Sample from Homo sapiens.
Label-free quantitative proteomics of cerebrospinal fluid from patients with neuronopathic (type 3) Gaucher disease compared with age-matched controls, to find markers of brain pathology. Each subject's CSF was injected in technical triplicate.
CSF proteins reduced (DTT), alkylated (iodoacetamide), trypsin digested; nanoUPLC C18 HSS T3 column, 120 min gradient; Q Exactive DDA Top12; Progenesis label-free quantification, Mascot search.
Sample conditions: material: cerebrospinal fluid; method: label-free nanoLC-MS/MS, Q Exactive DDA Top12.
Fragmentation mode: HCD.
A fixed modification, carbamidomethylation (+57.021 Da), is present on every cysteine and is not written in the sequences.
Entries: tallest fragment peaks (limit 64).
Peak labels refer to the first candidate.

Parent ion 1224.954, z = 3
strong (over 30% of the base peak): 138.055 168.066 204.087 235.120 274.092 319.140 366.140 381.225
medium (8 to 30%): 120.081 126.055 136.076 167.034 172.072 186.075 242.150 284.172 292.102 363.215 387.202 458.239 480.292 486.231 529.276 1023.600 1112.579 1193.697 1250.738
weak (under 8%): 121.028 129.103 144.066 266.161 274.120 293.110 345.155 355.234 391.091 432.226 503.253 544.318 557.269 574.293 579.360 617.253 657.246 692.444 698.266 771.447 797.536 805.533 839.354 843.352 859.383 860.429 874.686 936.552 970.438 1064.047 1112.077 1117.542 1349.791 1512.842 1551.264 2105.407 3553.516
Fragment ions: y2 284.172, y3 381.225, y4 480.292, y5 579.360, y6 692.444, y7 805.533, y8 936.552, y9 1023.600, y11 1193.697, y12 1250.738, y13 1349.791, y14 1512.842, b2 172.072, b3 319.140, b4 432.226, b5 503.253, b6 574.293, y1-18 129.103, y2-18 266.161, y3-18 363.215, b5-17 486.231, b6-17 557.269, internal ILQ 355.234, internal DCD 391.091, immonium F 120.081, immonium Y 136.076
Leading candidate: GNFLAANDQELDCDILQLEYVGGISMLIVVPHK isolated at M+1
Conf.: 0.85
Other contenders: other [0.15]
Mods: only the fixed ones
Formula: C163H259N41O51S2
Bond coverage: 17 of 32
Protein match: Heparin cofactor 2 (SERPIND1, P05546)
Residues whose order the peaks leave open: G1-N2, N7-E19, G23-I24, H32-K33